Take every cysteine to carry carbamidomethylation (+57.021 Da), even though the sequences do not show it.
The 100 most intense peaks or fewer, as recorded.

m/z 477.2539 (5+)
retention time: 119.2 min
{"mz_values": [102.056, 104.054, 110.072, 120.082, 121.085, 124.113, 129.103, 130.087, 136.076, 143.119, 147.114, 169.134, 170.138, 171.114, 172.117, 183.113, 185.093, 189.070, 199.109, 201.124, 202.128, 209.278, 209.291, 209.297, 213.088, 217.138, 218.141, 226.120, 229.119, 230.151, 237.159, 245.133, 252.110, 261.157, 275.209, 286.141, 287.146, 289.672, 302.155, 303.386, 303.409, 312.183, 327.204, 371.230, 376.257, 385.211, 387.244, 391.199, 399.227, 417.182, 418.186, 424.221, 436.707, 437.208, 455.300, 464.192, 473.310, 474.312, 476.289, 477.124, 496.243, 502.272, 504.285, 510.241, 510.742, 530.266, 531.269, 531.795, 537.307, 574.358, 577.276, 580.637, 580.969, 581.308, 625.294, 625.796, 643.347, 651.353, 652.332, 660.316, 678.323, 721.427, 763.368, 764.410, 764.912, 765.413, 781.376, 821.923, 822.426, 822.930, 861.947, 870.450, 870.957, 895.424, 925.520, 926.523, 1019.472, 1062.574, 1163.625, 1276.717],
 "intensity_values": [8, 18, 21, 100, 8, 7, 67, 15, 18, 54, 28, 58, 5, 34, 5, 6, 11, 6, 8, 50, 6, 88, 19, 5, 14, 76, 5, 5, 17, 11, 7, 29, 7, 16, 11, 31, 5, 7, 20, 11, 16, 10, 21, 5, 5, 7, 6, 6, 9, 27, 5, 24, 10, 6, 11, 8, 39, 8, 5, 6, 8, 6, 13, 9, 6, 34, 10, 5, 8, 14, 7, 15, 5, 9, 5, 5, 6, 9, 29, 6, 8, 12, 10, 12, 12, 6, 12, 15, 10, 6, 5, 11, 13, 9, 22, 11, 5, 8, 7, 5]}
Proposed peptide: IMGLDLPDGGHLTHGFFTPTKK
Estimated probability: 99%
Formula: C109H168N28O30S
Mass error: +5.4 ppm
Bonds covered: 16 of 21
Protein: Serine hydroxymethyltransferase (Shmt, Q9W457)
Position in protein: 193-214
Species: Drosophila melanogaster
Precursor neutral mass: 2381.233 Da
Fragment annotation: 147.114: y1 | 275.209: y2 | 376.257: y3 | 473.310: y4 | 237.159: y4++ | 574.358: y5 | 721.427: y6 | 925.520: y8 | 1062.574: y9 | 531.795: y9++ | 1163.625: y10 | 1276.717: y11 | 764.410: y14++ | 821.923: y15++ | 870.450: y16++ | 580.637: y16+++ | 245.133: b2 | 302.155: b3 | 530.266: b5 | 643.347: b6 | 129.103: y1-H2O | 130.087: y1-NH3 | 455.300: y4-H2O | 217.138: a2 | 502.272: a5 | 252.110: int(GGH) | 286.141: int(GLD) | 327.204: int(PTK) | 399.227: int(GLDL) | 417.182: int(MGLD) | 464.192: int(PDGGH) | 577.276: int(PDGGHL) | 104.054: immonium M | 110.072: immonium H | 120.082: immonium F | 121.085: immonium F M+1 | 218.141: a2 M+1 | 287.146: int(GLD) M+1 | 418.186: int(MGLD) M+1 | 474.312: y4 M+1 | 531.269: b5 M+1 | 580.969: y16+++ M+1 | 581.308: y16+++ M+2 | 764.912: y14++ M+1 | 765.413: y14++ M+2 | 822.426: y15++ M+1 | 822.930: y15++ M+2 | 870.957: y16++ M+1 | 926.523: y8 M+1
Probably co-isolated: FKDIFEDLYNK/3 at m/z 477.91, with 261.157: y2 | 391.199: b3 | 424.221: y3 | 504.285: b4 | 537.307: y4 | 651.353: b5 | 652.332: y5 | 781.376: y6 | 895.424: b7

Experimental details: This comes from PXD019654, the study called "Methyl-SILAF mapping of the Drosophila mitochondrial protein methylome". The sample under study is from Drosophila melanogaster. Cleaved with trypsin. Fragmentation = HCD.